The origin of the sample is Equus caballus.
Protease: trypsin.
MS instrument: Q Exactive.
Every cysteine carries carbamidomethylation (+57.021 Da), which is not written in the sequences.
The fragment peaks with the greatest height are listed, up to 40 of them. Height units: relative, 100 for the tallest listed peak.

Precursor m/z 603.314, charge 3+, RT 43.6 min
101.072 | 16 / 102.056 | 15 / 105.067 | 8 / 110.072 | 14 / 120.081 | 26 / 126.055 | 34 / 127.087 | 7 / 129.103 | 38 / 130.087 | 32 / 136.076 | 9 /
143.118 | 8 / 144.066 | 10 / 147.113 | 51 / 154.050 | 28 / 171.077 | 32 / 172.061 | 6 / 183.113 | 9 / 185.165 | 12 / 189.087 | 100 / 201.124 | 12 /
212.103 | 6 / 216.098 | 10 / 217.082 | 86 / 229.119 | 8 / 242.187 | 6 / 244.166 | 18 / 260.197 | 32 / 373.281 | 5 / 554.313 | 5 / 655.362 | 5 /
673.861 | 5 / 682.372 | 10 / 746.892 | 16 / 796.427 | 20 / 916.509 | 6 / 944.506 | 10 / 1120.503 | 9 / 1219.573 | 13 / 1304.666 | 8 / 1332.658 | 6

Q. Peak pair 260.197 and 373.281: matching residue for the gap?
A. Observed 113.084, residue mass 113.084, matched to leucine or isoleucine (L/I).

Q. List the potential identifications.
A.
* SEVEQQRDFTSQILK | 99%

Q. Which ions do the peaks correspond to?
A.
101.072  Imm-Q
102.056  Imm-E
120.081  Imm-F
129.103  y(1)-H2O
130.087  y(1)-NH3
147.113  y(1)
189.087  a(2)
201.124  internal EV-CO
216.098  internal SQ
217.082  b(2)
229.119  internal EV
242.187  y(2)-H2O
260.197  y(2)
373.281  y(3)
554.313  y(9)++
673.861  y(11)-NH3++
682.372  y(11)++
746.892  y(12)++
796.427  y(13)++

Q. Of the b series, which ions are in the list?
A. b2.